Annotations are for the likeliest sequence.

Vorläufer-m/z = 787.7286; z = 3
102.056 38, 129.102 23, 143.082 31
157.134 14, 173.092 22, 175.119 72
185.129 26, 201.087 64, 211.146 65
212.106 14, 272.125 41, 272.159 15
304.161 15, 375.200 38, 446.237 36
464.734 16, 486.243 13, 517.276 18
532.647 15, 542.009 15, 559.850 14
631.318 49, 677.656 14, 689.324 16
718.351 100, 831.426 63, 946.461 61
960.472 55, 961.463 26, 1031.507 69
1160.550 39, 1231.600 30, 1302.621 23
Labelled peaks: 102.056 -> Imm-E, 143.082 -> internal AA, 157.134 -> internal AI-CO, 173.092 -> internal AE-CO, 175.119 -> y1, 185.129 -> internal AI, 201.087 -> internal AE, 272.125 -> internal AAE, 272.159 -> internal SAI, 304.161 -> y2, 375.200 -> y3, 446.237 -> y4, 464.734 -> b9-H2O²⁺, 517.276 -> y5, 631.318 -> y6, 689.324 -> b6, 718.351 -> y7, 831.426 -> y8, 946.461 -> b9, 960.472 -> y9, 1031.507 -> y10, 1160.550 -> y11, 1231.600 -> y12, 1302.621 -> y13
Top candidate: M[Oxidation]NKGELVSAIAAEAELSNAAAER - 99%
Calculated monoisotopic mass: 2360.1642 Da
Mass error: -0.1 ppm
Explained intensity: 83%
Bonds covered: 15 of 22
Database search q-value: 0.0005
From protein: DNA-binding protein HU family (hupB3, Q0K1U9)
Organism: Cupriavidus necator

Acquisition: Sampled organism(s): Cupriavidus necator H16. The digest was prepared with trypsin. Acquisition instrument: Q Exactive HF. Multiply charged fragments may be listed at their singly charged m/z, since the data were charge-deconvoluted.